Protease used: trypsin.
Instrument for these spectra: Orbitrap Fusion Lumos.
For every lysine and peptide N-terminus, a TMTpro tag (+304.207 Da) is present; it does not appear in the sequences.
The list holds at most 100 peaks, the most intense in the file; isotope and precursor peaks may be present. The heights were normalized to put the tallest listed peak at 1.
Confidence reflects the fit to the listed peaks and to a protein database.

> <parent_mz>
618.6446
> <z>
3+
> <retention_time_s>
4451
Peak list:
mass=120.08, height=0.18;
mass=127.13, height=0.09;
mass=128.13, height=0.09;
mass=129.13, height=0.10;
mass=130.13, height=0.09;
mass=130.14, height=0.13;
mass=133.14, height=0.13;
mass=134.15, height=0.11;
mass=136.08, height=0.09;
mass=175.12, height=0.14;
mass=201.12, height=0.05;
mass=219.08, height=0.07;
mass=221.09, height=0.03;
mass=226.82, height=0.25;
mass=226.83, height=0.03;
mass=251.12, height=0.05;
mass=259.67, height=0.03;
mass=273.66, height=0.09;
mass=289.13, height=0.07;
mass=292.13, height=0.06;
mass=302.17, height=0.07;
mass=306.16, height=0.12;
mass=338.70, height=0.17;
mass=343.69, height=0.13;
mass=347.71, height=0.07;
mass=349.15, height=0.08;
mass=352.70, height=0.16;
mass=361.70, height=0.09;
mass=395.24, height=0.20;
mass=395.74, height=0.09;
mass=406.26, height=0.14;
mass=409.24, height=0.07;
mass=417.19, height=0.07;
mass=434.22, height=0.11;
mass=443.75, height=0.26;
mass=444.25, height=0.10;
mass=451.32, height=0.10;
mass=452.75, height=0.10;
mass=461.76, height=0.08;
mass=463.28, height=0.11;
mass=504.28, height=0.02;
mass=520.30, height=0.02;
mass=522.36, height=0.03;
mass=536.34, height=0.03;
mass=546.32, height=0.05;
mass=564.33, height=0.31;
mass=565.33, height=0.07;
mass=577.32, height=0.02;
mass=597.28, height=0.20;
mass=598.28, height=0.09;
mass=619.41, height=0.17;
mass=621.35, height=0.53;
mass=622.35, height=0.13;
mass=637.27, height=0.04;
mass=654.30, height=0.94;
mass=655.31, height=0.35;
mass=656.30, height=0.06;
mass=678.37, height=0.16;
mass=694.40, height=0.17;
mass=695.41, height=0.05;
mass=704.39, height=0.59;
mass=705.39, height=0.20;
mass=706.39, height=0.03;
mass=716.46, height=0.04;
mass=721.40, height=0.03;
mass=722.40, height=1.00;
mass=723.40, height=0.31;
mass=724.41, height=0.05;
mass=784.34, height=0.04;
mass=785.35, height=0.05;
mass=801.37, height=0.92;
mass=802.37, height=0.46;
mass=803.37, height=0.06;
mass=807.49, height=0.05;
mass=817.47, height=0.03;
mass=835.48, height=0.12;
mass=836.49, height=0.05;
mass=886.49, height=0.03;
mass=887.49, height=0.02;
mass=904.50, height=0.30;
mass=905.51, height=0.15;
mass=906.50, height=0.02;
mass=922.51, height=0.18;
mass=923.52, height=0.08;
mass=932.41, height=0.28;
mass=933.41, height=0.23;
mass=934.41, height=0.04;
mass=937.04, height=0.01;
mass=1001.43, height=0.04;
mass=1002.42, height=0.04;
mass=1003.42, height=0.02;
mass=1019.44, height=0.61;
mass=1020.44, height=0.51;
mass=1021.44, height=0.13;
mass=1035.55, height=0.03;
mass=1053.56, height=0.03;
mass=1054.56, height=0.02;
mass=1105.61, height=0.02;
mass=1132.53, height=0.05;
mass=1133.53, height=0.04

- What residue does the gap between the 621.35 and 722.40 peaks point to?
  Spacing 101.05 -> threonine (T), residue mass 101.05.

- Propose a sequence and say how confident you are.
  1) TGTGTISMFGYQMR (confidence 99%)

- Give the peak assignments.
  imm. F (120.08), tag reporter (127.13), tag reporter (128.13), tag reporter (129.13), tag reporter (130.13), tag reporter (130.14), tag reporter (133.14), tag reporter (134.15), imm. Y (136.08), y1 (175.12), IS internal (201.12), SM internal (219.08), GY internal (221.09), y2-NH3 (289.13), YQ internal (292.13), y2 (306.16), GYQ internal (349.15), b1 (406.26), y3-NH3 (417.19), y3 (434.22), b2 (463.28), a3 (536.34), b3-H2O (546.32), b3 (564.33), b3 isotope (565.33), y4 (597.28), y4 isotope (598.28), b4 (621.35), b4 isotope (622.35), y5-NH3 (637.27), y5 (654.30), y5 isotope (655.31), a5 (694.40), a5 isotope (695.41), b5-H2O (704.39), b5-H2O isotope (705.39), b5-H2O 2nd isotope (706.39), b5 (722.40), b5 isotope (723.40), b5 2nd isotope (724.41), y6-NH3 (784.34), y6 (801.37), y6 isotope (802.37), y6 2nd isotope (803.37), a6 (807.49), b6-H2O (817.47), b6 (835.48), b6 isotope (836.49), b7-H2O (904.50), b7-H2O isotope (905.51), b7-H2O 2nd isotope (906.50), b7 (922.51), b7 isotope (923.52), y7 (932.41), y7 isotope (933.41), y7 2nd isotope (934.41), y8-H2O (1001.43), y8-NH3 (1002.42), y8-NH3 isotope (1003.42), y8 (1019.44), y8 isotope (1020.44), y8 2nd isotope (1021.44), b8-H2O (1035.55), b8 (1053.56), b8 isotope (1054.56), y9 (1132.53), y9 isotope (1133.53)

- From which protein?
  Thymidylate synthase (thyA, Q6MID2), residues 22 to 35.

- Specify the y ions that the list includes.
  y1, y2, y3, y4, y5, y6, y7, y8 and y9.